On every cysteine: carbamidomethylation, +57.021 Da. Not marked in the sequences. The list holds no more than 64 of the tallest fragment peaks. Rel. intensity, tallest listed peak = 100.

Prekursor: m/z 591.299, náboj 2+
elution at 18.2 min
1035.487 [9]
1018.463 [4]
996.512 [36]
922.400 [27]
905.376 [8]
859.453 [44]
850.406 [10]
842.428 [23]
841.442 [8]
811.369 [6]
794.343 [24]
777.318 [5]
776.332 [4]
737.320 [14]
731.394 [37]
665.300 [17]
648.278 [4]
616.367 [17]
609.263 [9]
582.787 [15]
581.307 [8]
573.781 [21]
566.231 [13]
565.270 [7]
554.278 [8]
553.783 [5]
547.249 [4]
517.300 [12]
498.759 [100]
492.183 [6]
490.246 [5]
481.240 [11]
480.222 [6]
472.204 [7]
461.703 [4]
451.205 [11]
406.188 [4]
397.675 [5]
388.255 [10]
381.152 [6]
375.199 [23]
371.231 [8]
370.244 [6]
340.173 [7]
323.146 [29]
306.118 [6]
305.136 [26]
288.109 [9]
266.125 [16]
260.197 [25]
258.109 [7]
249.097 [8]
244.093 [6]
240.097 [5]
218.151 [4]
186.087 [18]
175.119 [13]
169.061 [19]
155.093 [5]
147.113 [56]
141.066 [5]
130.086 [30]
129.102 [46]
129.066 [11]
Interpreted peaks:
ion	m/z
y_1	147.113
y_2	260.197
y_3	388.255
y_4	517.300
y_5	616.367
y_6	731.394
y_7	859.453
y_8	996.512
y_8^2+	498.759
b_2	186.087
b_3	323.146
b_4	451.205
b_5	566.231
b_6	665.300
b_7	794.343
b_7^2+	397.675
b_8	922.400
b_8^2+	461.703
b_9	1035.487
y_1-H2O	129.102
y_1-NH3	130.086
y_3-H2O	370.244
y_3-NH3	371.231
y_7-H2O	841.442
y_7-NH3	842.428
y_8-NH3^2+	490.246
y_9-H2O^2+	553.783
y_9-NH3^2+	554.278
b_2-NH3	169.061
b_3-H2O	305.136
b_3-NH3	306.118
b_6-NH3	648.278
b_7-H2O	776.332
b_7-NH3	777.318
b_8-NH3	905.376
b_9-NH3	1018.463
p-NH3^2+	582.787
int. EQ-H2O	240.097
int. QD	244.093
int. EQ	258.109
int. QH	266.125
int. HQD	381.152
int. QDVE	472.204
int. HQDV	480.222
Interpretation: GQHQDVEQLK (prob. 99%)
PTMs: none
Elemental formula: C49H80N16O18
Monoisotopic mass: 1180.5836 Da
Intensity explained: 81%
Bonds covered: 8 of 9
Organism: Dicentrarchus labrax

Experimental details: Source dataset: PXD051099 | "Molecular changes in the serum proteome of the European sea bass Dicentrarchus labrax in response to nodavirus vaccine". This one is from Dicentrarchus labrax. Experimental condition: material: blood serum. Digestion: trypsin. MS used: Orbitrap Exploris 480.